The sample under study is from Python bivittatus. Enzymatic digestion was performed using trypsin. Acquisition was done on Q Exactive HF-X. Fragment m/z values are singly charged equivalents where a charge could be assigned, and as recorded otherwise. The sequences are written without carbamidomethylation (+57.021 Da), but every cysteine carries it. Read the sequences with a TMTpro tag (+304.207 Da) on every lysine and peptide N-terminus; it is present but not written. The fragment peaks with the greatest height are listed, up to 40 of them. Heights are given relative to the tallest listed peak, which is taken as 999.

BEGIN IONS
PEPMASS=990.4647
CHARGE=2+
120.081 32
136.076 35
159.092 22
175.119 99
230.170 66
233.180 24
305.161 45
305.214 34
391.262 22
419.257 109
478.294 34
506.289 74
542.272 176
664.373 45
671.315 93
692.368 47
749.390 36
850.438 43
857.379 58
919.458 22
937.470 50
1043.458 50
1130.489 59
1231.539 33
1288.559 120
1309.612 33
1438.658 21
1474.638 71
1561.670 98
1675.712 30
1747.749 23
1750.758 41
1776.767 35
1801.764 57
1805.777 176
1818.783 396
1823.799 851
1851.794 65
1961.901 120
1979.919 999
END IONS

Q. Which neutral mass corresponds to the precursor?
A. Taking the proton mass 1.00728 off the m/z and then multiplying by 2 gives 1978.915 Da.

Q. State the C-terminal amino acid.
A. Arginine (R)

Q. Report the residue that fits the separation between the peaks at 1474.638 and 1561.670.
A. Measured gap 87.032 versus residue mass 87.032: a match to serine (S).

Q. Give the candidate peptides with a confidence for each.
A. NSWGTSWGEEGYFR, probability 0.99

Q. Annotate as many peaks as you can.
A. F immonium at 120.08 | Y immonium at 136.08 | W immonium at 159.09 | y1 at 175.12 | y2-NH3 at 305.16 | intact tag at 305.21 | a1 at 391.26 | b1 at 419.26 | a2 at 478.29 | b2 at 506.29 | y4 at 542.27 | a3 at 664.37 | y5 at 671.32 | b3 at 692.37 | b4 at 749.39 | b5 at 850.44 | y7 at 857.38 | b6-H2O at 919.46 | b6 at 937.47 | y8 at 1043.46 | y9 at 1130.49 | y10 at 1231.54 | y11 at 1288.56 | b9 at 1309.61 | b10 at 1438.66 | y12 at 1474.64 | y13 at 1561.67 | parent at 1979.92

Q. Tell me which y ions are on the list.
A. y1, y4, y5, y7, y8, y9, y10, y11, y12 and y13.

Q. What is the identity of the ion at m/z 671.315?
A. m/z 671.315 represents y5, namely the last 5 residues (EGYFR), charge 1+.

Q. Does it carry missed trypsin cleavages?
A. No missed cleavages.

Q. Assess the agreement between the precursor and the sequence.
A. Theoretical m/z = 990.4640, thus error = +0.7 ppm.